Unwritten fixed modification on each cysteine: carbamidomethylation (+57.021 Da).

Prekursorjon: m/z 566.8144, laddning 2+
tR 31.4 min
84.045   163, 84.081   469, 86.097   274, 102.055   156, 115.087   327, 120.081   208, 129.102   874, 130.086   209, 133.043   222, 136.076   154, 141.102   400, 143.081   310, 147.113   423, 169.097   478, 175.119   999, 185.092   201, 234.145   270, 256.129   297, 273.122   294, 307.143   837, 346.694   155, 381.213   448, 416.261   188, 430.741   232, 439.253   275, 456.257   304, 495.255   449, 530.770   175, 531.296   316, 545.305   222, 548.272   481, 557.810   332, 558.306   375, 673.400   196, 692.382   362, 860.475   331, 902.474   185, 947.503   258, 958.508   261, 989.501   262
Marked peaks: 175.119 (y1+), 169.097 (b2+), 141.102 (a2+), 558.306 (precursor-NH3++), 692.382 (y6-NH3+), 557.810 (precursor-H2O++), 860.475 (y8-NH3+), 531.296 (y10++), 456.257 (y4+), 256.129 (b3+), 439.253 (y8++), 958.508 (b10+), 947.503 (y9-NH3+), 430.741 (y8-NH3++), 185.092 (PS internal), 346.694 (y6-NH3++)
Possible sequences: {"APSPAPRPPSR": "confident"}
Elemental formula: C49H81N17O14 | Calculated mass: 1131.6149 Da | Intensity explained: 42% | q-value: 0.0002 | Protein: G protein-regulated inducer of neurite outgrowth 1 (Gprin1, Q3UNH4) | Residues: 762-772 | Protein's organism: Mus musculus | Precursor neutral mass: 1131.614 Da

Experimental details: The specimen is from Mus musculus. Sample conditions: material: whole brain lysate immunoprecipitate; treatment: anti-Gαo IP, GTPγS; dose: 100 µM nucleotide; extract: gel plug in-gel tryptic digest. Protein digestion was performed with trypsin. For these measurements the instrument was Q Exactive Plus and fragmentation was done by HCD.